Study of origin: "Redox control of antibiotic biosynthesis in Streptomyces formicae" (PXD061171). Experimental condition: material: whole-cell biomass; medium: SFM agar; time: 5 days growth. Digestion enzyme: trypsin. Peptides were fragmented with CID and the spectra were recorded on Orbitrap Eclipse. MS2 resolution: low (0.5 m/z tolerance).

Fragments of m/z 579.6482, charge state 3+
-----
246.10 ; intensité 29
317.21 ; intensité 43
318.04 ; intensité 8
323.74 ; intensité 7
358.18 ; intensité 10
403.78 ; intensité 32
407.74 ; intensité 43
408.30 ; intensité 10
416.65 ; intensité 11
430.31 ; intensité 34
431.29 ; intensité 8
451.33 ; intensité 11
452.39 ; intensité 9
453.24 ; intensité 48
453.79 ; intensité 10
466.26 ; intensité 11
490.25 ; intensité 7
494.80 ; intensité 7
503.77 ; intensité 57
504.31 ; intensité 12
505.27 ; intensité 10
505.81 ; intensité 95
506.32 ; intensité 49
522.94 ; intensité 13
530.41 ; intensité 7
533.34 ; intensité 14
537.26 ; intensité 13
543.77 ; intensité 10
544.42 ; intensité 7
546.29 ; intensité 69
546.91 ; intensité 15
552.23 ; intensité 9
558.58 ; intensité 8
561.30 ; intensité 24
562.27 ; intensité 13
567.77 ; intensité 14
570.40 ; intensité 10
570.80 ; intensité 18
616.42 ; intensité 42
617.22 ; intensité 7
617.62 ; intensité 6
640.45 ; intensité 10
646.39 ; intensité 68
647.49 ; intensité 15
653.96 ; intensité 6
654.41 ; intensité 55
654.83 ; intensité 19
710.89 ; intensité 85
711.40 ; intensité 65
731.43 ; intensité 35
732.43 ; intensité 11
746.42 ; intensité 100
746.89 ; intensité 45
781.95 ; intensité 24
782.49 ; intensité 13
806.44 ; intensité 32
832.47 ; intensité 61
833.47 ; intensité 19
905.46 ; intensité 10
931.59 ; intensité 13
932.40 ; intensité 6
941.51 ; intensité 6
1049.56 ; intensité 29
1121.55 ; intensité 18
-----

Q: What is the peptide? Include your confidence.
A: (+304.21)-DLIC(+57.02)VTDWLAAR [99%]

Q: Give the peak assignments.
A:
- y2, 246.10
- y3, 317.21
- y4, 430.31
- y5, 616.42
- y6, 731.43
- y7, 832.47
- y7^2, 416.65
- y8, 931.59
- y8^2, 466.26
- y9^2, 546.29
- b2, 533.34
- b3, 646.39
- b3^2, 323.74
- b4, 806.44
- b5, 905.46
- b6^2, 503.77
- b7, 1121.55
- b7^2, 561.30
- b8^2, 654.41
- b9^2, 710.89
- b10^2, 746.42
- b11^2, 781.95
- y9-H2O^2, 537.26
- b6-H2O^2, 494.80
- y4+i, 431.29
- b3+i, 647.49
- y6+i, 732.43
- y7+i, 833.47
- y8+i, 932.40

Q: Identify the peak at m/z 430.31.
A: m/z 430.31 corresponds to y4, i.e. the last 4 residues (LAAR), charge 1+.

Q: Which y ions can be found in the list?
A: y2, y3, y4, y5, y6, y7, y8 and y9.